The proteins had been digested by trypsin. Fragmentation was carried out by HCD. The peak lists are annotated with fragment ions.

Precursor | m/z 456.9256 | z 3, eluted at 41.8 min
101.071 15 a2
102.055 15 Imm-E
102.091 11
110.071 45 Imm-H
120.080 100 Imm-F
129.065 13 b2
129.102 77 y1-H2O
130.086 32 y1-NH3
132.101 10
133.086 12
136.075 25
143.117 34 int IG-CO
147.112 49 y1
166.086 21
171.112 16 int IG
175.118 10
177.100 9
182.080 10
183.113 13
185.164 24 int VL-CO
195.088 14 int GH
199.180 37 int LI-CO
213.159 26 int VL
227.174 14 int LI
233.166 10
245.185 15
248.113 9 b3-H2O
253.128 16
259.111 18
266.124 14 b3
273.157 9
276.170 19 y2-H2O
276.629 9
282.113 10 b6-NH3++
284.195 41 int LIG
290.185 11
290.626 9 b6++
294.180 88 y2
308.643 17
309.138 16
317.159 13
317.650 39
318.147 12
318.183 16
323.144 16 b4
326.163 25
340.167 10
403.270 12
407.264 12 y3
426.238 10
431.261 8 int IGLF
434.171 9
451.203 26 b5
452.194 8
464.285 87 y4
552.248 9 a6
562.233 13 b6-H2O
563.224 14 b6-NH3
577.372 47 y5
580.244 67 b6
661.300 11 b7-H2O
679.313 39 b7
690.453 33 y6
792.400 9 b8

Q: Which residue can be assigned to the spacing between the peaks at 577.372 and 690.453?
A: Difference 113.081, in line with leucine or isoleucine (L/I) (residue mass 113.084).

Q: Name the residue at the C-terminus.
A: It is lysine (K).

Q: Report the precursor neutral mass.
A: Computed: 1367.755 Da. Method: (m/z − 1.00728) × 3.

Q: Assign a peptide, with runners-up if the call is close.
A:
* AGHGQEVLIGLFK, probability 0.99

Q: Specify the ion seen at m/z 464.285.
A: The signal at m/z 464.285 corresponds to y4, namely the last 4 residues (GLFK), charge 1+.

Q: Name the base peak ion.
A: m/z 120.080: Imm-F, the immonium ion of phenylalanine.

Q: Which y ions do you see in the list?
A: y1, y2, y3, y4, y5 and y6.